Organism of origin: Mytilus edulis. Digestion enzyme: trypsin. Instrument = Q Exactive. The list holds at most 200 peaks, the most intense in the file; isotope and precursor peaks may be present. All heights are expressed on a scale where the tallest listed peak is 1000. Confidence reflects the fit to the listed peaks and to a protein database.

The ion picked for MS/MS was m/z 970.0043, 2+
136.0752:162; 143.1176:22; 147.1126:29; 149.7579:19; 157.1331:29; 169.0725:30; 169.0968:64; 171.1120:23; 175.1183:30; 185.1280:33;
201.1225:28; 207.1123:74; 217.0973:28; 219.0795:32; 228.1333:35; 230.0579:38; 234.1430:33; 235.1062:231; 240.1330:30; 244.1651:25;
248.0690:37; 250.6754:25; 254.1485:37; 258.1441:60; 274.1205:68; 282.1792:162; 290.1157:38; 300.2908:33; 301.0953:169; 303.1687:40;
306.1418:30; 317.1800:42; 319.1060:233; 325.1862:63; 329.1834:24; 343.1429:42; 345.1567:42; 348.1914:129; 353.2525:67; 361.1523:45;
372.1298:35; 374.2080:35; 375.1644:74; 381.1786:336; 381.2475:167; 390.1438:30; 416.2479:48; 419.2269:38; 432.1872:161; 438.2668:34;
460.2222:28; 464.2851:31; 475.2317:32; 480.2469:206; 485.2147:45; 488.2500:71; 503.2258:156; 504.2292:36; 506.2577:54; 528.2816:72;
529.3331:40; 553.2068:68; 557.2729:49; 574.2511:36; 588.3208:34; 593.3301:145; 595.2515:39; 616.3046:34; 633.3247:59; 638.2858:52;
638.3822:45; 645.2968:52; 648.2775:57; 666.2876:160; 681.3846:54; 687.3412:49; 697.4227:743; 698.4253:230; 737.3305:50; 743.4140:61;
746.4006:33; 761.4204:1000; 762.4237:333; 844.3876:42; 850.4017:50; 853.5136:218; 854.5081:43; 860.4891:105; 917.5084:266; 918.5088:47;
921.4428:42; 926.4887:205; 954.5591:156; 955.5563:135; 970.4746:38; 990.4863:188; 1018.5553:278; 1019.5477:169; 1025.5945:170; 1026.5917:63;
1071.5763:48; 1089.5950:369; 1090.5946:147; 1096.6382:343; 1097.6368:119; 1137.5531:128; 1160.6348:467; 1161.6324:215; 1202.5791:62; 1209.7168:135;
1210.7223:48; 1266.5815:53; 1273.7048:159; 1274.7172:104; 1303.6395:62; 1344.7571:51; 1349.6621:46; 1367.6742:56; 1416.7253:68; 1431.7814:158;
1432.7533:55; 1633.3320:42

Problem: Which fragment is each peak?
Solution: 761.4204 y7; 697.4227 y7-CH4SO; 1160.6348 y12; 1089.5950 y11; 1096.6382 y12-CH4SO; 381.1786 y3; 762.4237 y7 M+1; 1018.5553 y10; 917.5084 y9; 319.1060 internal-C[+57.0215]SA; 235.1062 b2; 698.4253 y7-CH4SO M+1; 853.5136 y9-CH4SO; 1161.6324 y12 M+1; 480.2469 y4; 1025.5945 y11-CH4SO; 301.0953 internal-C[+57.0215]SA-H2O; 381.2475 internal-VPAL; 282.1792 internal-PAL; 136.0752 imm(Y); 432.1872 internal-AIC[+57.0215]S; 666.2876 b6; 1273.7048 y13; 1431.7814 y15; 954.5591 y10-CH4SO; 1090.5946 y11 M+1; 593.3301 y5; 1209.7168 y13-CH4SO; 955.5563 y10-CH4SO M+1; 348.1914 b3; 1097.6368 y12-CH4SO M+1; 860.4891 y8; 1274.7172 y13 M+1; 207.1123 a2; 528.2816 internal-PALVM[+15.9949]; 274.1205 internal-IC[+57.0215]; 169.0968 internal-PA; 1026.5917 y11-CH4SO M+1; 325.1862 internal-GVPA; 743.4140 y7-H2O; 258.1441 internal-TGV; 648.2775 b6-H2O; 1344.7571 y14; 850.4017 b8; 1210.7223 y13-CH4SO M+1; 416.2479 y4-CH4SO; 1071.5763 y11-H2O; 918.5088 y9 M+1; 361.1523 internal-IC[+57.0215]S; 921.4428 b9; 317.1800 y3-CH4SO; 343.1429 internal-IC[+57.0215]S-H2O; 345.1567 internal-AIC[+57.0215]; 529.3331 y5-CH4SO; 595.2515 b5; 230.0579 internal-C[+57.0215]S-H2O; 248.0690 internal-C[+57.0215]S; 254.1485 internal-GVP; 185.1280 internal-AI; 234.1430 y2; 240.1330 internal-TGV-H2O; 147.1126 y1; 157.1331 internal-AI-CO; 217.0973 b2-H2O; 329.1834 internal-ATGV

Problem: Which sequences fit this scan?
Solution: YAIC[+57.0215]SAIAATGVPALVM[+15.9949]SK
Confidence: 0.99

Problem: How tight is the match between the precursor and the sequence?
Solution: The theoretical value, m/z 970.0050, yields a relative error of -0.7 ppm.

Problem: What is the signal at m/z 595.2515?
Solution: The peak at m/z 595.2515 is assigned to b5, which represents the first 5 residues (YAICS), charge 1+.

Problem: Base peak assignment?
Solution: m/z 761.4204 is assigned as y7, that is, the last 7 residues (PALVMSK), charge 1+.